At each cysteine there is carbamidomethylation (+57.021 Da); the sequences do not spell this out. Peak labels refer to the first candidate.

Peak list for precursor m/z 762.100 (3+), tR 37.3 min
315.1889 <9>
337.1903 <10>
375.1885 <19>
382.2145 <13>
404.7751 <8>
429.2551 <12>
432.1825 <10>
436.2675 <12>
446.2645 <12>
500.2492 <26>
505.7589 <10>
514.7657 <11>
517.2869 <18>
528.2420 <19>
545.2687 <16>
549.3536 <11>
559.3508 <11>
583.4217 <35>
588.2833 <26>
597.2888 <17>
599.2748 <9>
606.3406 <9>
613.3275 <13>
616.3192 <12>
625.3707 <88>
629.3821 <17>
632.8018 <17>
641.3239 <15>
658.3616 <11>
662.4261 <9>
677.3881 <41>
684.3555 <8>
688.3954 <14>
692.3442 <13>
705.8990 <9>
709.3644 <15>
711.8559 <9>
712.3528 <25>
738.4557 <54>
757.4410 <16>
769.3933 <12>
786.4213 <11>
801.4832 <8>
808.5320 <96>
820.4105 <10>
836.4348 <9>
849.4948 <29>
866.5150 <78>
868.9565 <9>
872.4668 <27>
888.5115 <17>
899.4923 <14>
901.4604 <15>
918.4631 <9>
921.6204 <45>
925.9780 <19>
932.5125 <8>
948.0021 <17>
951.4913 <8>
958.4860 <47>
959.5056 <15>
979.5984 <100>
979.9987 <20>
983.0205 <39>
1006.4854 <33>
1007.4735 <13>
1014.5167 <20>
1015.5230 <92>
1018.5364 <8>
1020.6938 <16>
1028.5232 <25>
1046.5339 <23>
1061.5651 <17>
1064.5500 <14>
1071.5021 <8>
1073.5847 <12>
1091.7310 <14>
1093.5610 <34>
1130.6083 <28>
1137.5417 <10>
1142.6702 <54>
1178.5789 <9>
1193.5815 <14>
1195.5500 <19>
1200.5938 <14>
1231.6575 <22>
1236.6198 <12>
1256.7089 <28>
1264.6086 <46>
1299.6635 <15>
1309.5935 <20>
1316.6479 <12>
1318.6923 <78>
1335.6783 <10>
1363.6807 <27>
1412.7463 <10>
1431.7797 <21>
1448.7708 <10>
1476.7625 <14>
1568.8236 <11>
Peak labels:
mz,ion
583.4217,y5
808.5320,y7 +PQ
404.7751,y7(2+)
921.6204,y8 +L
1020.6938,y9 +V
1091.7310,y10 +A
629.3821,b5
315.1889,b5(2+)
757.4410,b6 +Q
872.4668,b7 +D
959.5056,b8 +S
1046.5339,b9 +S
1193.5815,b10 +M(+15.99)
597.2888,b10(2+)
1264.6086,b11 +A
632.8018,b11(2+)
1363.6807,b12 +V
1476.7625,b13 +L
1028.5232,b9-H2O
514.7657,b9-H2O(2+)
588.2833,b10-H2O(2+)
948.0021,b17-NH3(2+)
1018.5364,a9
1236.6198,a11
1335.6783,a12
1448.7708,a13
662.4261,PQPILL internal
Best candidate: VRPYIQDSSM(+15.99)AVLPQPILLK
Conf.: very strong
Modifications: oxidation on M10 | Share of listed intensity explained: 27% | Cleavages seen: 10 of 19 | Precursor neutral mass: 2283.278 Da
Likely also present: VGVAGVM(+15.99)SHISTGGGASLELLEGK (3+), giving y4 446.2645, y5 559.3508, y6 688.3954, y7 801.4832, y8 888.5115, y11 1073.5847, y12 1130.6083, y13 1231.6575, y14 1318.6923, y15 1431.7797

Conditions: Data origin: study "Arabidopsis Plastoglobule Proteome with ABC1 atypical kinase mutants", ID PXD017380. The sample under study is from Arabidopsis thaliana. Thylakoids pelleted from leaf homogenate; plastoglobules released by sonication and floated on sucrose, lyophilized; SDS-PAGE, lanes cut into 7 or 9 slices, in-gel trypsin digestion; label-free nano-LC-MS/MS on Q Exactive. Sample conditions: strain: Col-0; time: 2.5 weeks growth; medium: soil, 16 hour photoperiod. Digestion was done with trypsin. MS used: Q Exactive.